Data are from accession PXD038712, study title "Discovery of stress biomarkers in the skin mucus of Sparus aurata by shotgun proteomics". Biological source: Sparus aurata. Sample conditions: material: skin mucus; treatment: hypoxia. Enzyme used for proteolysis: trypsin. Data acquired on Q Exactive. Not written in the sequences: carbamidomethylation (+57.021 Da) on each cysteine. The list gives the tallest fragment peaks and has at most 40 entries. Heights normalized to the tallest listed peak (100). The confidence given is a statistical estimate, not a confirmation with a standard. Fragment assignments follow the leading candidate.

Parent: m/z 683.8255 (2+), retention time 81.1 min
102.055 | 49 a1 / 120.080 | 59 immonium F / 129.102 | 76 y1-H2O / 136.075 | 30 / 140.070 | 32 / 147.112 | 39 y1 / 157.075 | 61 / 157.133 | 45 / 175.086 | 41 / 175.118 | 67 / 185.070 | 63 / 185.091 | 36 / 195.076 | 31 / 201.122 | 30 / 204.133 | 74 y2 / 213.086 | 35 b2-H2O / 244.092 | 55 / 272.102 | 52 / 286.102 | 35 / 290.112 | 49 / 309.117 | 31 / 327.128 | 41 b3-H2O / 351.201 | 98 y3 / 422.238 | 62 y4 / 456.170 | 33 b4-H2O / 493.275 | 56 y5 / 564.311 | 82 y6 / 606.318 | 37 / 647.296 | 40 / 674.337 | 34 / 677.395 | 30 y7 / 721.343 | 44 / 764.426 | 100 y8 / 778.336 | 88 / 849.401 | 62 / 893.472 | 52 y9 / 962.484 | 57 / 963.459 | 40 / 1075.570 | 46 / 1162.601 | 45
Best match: ETNEESLAAAFGK (99%)
Chemical formula: C58H91N15O23
Theoretical neutral mass: 1365.6412 Da
Precursor mass error: -3.5 ppm
Matched intensity: 44%
Bonds covered: 9 of 12
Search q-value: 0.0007
Neutral mass: 1365.636 Da
Peptide ends: one end was not made by the enzyme